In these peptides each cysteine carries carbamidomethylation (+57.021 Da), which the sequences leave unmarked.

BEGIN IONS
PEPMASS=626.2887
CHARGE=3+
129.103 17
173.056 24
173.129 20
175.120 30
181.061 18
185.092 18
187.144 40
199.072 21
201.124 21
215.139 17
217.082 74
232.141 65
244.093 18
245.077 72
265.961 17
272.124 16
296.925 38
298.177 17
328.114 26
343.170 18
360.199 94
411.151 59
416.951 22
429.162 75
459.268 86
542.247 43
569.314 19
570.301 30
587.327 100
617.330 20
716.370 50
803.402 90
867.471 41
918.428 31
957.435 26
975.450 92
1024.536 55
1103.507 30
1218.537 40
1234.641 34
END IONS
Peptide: DETTIVDGAGDSEQVQGR
Confidence: 0.99
Lower-ranked matches: none
PTMs: none
Calculated mass: 1875.8446 Da
Mass error: -0.2 ppm
Matched intensity: 73%
Bonds covered: 12 of 17
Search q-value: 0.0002
From protein: Chaperonin GroEL (groL1, A0ABY3Z162)
Taxon: Streptomyces rimosus
Measured neutral mass: 1875.844 Da
Order taken from the database: D1-E2, T3-V6, G8-A9
Explained peaks: 173.06 DG internal | 175.12 y(1) | 187.14 TI-CO internal | 215.14 TI internal | 217.08 a(2) | 232.14 y(2) | 244.09 DGA internal | 245.08 b(2) | 272.12 VDG internal | 328.11 b(3)-H2O | 343.17 y(3)-NH3 | 360.20 y(3) | 429.16 b(4)-H2O | 459.27 y(4) | 542.25 b(5)-H2O | 570.30 y(5)-NH3 | 587.33 y(5) | 716.37 y(6) | 803.40 y(7) | 918.43 y(8) | 957.44 y(9)-H2O | 975.45 y(9) | 1103.51 y(11) | 1218.54 y(12)

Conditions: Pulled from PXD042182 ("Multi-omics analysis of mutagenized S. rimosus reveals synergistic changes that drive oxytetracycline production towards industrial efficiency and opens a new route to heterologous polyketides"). Origin (species): Streptomyces rimosus subsp. rimosus. The sample: material: cells. Digestion was done with trypsin. These spectra were measured on Q Exactive HF. The software merged each recognised isotope cluster into one peak at charge 1.